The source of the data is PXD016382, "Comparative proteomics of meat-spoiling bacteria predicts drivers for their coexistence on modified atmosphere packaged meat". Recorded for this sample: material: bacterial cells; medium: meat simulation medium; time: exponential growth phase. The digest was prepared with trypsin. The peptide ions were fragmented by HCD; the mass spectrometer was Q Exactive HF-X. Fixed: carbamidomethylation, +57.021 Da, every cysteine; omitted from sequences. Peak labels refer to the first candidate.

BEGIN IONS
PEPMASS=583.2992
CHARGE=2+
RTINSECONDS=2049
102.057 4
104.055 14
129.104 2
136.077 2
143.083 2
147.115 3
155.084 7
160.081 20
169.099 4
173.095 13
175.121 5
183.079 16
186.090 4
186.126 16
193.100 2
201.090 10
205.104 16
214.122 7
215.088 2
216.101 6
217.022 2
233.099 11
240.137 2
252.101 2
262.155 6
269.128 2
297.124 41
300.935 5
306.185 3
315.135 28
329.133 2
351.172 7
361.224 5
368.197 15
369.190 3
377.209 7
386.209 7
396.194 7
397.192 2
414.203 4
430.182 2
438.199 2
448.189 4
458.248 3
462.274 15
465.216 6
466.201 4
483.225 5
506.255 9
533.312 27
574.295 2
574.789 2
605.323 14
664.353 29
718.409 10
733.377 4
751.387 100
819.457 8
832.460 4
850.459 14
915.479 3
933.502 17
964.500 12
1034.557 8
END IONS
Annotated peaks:
y1	147.115
y3	377.209
y4	506.255
y5	605.323
y6	718.409
y7	819.457
y8	933.502
y9	1034.557
b2	233.099
b4	448.189
y1-H2O	129.104
y8-H2O++	458.248
b2-H2O	215.088
b3-H2O	329.133
b4-H2O	430.182
a2	205.104
p-H2O++	574.295
p-NH3++	574.789
Imm-E	102.057
Imm-M	104.055
Match: MTNTLVETEK (confident, 99%)
Modified residues: none
Elemental formula: C48H84N12O19S
Theoretical neutral mass: 1164.5696 Da
Explained intensity: 23%
Cleavages seen: 8 of 9
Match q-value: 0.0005
Protein's organism: Brochothrix thermosphacta
Residues whose order the peaks leave open: T8-E9